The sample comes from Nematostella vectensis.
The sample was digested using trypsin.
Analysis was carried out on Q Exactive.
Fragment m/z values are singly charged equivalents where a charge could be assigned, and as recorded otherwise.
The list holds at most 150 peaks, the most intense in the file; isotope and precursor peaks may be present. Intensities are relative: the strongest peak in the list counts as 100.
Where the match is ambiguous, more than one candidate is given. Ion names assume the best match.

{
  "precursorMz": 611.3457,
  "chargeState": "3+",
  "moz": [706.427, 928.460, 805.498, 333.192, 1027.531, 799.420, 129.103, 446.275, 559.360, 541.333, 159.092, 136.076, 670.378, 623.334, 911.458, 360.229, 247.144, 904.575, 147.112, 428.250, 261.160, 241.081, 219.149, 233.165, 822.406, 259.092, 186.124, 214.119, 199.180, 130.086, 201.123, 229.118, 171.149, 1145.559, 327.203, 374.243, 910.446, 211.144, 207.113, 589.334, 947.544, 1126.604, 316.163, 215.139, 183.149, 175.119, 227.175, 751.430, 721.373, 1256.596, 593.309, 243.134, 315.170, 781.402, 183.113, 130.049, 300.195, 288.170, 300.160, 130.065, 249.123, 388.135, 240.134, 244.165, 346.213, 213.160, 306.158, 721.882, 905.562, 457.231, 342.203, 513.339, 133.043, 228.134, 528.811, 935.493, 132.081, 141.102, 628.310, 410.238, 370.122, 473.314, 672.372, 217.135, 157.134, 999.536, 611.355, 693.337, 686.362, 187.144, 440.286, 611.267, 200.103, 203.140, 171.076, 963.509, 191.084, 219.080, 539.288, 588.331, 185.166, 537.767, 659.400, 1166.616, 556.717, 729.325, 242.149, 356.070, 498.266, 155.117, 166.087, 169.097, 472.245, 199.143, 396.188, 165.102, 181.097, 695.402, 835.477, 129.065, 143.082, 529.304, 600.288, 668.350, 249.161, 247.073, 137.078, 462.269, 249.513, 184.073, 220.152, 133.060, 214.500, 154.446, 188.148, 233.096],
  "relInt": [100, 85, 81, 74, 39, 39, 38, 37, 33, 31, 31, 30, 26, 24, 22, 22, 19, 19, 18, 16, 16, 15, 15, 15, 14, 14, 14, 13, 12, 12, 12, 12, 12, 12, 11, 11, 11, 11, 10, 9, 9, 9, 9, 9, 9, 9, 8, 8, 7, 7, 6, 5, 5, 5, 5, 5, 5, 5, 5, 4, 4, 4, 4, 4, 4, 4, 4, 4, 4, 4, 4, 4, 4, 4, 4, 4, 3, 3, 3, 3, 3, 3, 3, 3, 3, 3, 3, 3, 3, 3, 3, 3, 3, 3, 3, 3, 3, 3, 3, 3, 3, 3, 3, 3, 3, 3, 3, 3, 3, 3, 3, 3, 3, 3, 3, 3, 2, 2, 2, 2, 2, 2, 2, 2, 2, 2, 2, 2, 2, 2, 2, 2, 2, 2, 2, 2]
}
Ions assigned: y(1) +K = 147.112 | y(2) +W = 333.192 | y(3) +I = 446.275 | y(4) +L = 559.360 | y(5) +F = 706.427 | y(6) +V = 805.498 | y(7) +V = 904.575 | b(3) +KAD = 315.170 | b(4) +L = 428.250 | b(5) +L = 541.333 | b(6) +E = 670.378 | b(7) +E = 799.420 | b(8) +E = 928.460 | b(9) +V = 1027.531 | b(10) +V = 1126.604 | y(1)-H2O = 129.103 | y(1)-NH3 = 130.086 | y(2)-NH3 = 316.163 | b(2)-NH3 = 183.113 | b(4)-H2O = 410.238 | b(7)-H2O = 781.402 | b(8)-H2O = 910.446 | a(5) = 513.339 | a(9) = 999.536 | internal VV-CO = 171.149 | internal VV = 199.143 | internal LL-CO = 199.180 | internal DL-CO = 201.123 | internal LE-CO = 215.139 | internal VF-CO = 219.149 | internal LL = 227.175 | internal DL = 229.118 | internal FL-CO = 233.165 | internal EE-H2O = 241.081 | internal LE = 243.134 | internal VF = 247.144 | internal EE = 259.092 | internal FL = 261.160 | internal DLL = 342.203 | internal VVF = 346.213 | internal VFL = 360.229 | internal EEE-H2O = 370.122 | internal FLI = 374.243 | internal EEE = 388.135 | internal EEVV = 457.231 | internal VFLI = 473.314 | imm W = 159.092 | internal VF-CO isotope = 220.152
Sequence: KADLLEEEVVFLIWK
Estimated confidence: 99%
Other contenders: nothing close
Theoretical neutral mass: 1831.0131 Da
Error: +1.2 ppm
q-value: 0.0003
Source protein: W2 domain-containing protein (NEMVEDRAFT_v1g241916, A7S047)
Protein's organism: Nematostella vectensis
Observed mass: 1831.015 Da
Stretches of unproven order: K1-D3